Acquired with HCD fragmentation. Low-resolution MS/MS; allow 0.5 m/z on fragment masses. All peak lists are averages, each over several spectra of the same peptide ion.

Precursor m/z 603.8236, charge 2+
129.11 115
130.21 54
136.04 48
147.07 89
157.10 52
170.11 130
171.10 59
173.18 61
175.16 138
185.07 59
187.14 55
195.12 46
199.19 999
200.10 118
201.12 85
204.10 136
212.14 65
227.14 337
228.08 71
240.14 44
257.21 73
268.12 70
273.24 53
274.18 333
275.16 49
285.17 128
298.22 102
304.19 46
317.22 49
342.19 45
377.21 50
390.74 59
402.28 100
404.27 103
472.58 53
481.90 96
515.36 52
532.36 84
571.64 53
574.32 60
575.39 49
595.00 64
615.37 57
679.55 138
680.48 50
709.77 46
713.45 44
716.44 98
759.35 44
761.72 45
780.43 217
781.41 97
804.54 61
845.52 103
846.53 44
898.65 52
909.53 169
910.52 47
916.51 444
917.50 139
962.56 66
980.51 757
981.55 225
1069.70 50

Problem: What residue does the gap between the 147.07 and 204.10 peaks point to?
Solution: The gap amounts to 57.03; the matching residue is glycine (G) at residue mass 57.02.

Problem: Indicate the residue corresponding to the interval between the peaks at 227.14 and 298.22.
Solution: The gap comes to 71.08. The residue that fits is alanine (A), residue mass 71.04.

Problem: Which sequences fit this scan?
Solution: LIAETM[Oxidation]QSIGK
Confidence: very strong

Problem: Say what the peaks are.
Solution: 147.07 [y1+ +K], 204.10 [y2+ +G], 317.22 [y3+ +I], 404.27 [y4+ +S], 532.36 [y5+ +Q], 679.55 [y6+ +M[Oxidation]], 780.43 [y7+ +T], 390.74 [y7++], 909.53 [y8+ +E], 980.51 [y9+ +A], 227.14 [b2+ +LI], 298.22 [b3+ +A], 129.11 [y1-H2O+], 187.14 [y2-NH3+], 515.36 [y5-NH3+], 962.56 [y9-H2O+], 481.90 [y9-H2O++], 199.19 [a2+], 595.00 [p-H2O++], 680.48 [y6+ isotope], 781.41 [y7+ isotope], 910.52 [y8+ isotope], 981.55 [y9+ isotope]

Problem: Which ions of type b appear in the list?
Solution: b2 and b3.

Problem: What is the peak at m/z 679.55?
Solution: Ion: y6+. m/z: 679.55. Corresponds to the last 6 residues (MQSIGK), charge 1+.

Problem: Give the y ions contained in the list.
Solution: y1, y2, y3, y4, y5, y6, y7, y8 and y9.

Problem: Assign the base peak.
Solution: The annotation at m/z 199.19 is a2+, which stands for the first 2 residues (LI), charge 1+, minus CO.